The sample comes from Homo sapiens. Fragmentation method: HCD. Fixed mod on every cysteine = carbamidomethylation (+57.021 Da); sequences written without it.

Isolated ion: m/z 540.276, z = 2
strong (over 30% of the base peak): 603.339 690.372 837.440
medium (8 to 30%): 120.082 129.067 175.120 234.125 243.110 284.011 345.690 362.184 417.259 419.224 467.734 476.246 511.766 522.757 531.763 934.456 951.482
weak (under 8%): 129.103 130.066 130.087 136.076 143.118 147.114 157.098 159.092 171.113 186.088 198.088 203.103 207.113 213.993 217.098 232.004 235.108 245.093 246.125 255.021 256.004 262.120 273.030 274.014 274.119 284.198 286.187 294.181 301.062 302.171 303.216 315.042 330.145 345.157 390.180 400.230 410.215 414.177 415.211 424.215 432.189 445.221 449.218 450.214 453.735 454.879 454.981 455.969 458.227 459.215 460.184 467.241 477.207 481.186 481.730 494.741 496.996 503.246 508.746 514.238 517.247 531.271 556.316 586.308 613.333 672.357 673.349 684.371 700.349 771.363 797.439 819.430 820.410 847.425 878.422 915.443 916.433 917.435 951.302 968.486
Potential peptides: {"GANFSWNKR": "99%"}
Modifications: none
Molecular formula: C48H70N16O13
Calculated mass: 1078.5308 Da
From protein: NADH dehydrogenase [ubiquinone] iron-sulfur protein 4, mitochondrial (NDUFS4, O43181)
Measured neutral mass: 1078.537 Da
Order not shown by the fragments: none
Annotation: F immonium 120.08; b_2 129.07; W immonium 159.09; y_1 175.12; AN internal 186.09; FS-CO internal 207.11; FS-H2O internal 217.10; NF-CO internal 234.13; FS internal 235.11; b_3 243.11; SW-CO internal 246.13; NF internal 262.12; SW internal 274.12; y_2-NH3 286.19; y_4++ 302.17; y_2 303.22; y_5++ 345.69; a_4 362.18; b_4 390.18; y_3-NH3 400.23; y_6-H2O++ 410.22; y_3 417.26; y_6++ 419.22; a_5 449.22; b_5-NH3 460.18; y_7-H2O++ 467.24; y_7-NH3++ 467.73; y_7++ 476.25; b_5 477.21; y_8-NH3++ 503.25; y_8++ 511.77; precursor-H2O++ 531.27; precursor-NH3++ 531.76; y_4-NH3 586.31; y_4 603.34; y_5-H2O 672.36; y_5-NH3 673.35; y_5 690.37; y_6-H2O 819.43; y_6-NH3 820.41; y_6 837.44; y_7-NH3 934.46; y_7 951.48